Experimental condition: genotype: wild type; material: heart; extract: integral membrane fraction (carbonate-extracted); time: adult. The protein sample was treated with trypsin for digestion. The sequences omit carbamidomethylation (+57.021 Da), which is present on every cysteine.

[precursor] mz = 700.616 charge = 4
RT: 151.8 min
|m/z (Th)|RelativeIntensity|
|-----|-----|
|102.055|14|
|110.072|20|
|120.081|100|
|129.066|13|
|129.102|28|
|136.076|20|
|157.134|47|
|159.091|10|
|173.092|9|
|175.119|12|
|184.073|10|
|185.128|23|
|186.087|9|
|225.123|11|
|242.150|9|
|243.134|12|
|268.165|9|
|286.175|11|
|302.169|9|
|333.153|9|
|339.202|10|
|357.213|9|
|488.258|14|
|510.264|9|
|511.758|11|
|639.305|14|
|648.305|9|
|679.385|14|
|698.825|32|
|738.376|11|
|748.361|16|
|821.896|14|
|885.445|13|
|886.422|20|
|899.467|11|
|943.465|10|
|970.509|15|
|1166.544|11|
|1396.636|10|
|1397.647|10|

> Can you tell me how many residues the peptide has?
Length: 25 residues.

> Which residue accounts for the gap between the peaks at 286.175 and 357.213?
The spacing of 71.038 matches alanine (A), whose residue mass is 71.037.

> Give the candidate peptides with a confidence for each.
#1 AITAIFGQLLEFVTEGSHFVEATYR 99%

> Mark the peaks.
imm. E	102.055
imm. H	110.072
imm. F	120.081
imm. Y	136.076
a2	157.134
int TA	173.092
y1	175.119
b2	185.128
int GQ	186.087
int LE-18	225.123
int QL	242.150
int LE	243.134
b3-18	268.165
b3	286.175
int FGQ	333.153
b4-18	339.202
b4	357.213
y4	510.264
y8(2+)	511.758
y5	639.305
y11(2+)	648.305
y12(2+)	698.825
y6	738.376
y13(2+)	748.361
y14(2+)	821.896
y7	885.445
y15(2+)	886.422
y10	1166.544
y12	1396.636
y12 M+1	1397.647

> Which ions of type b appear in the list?
b2, b3 and b4.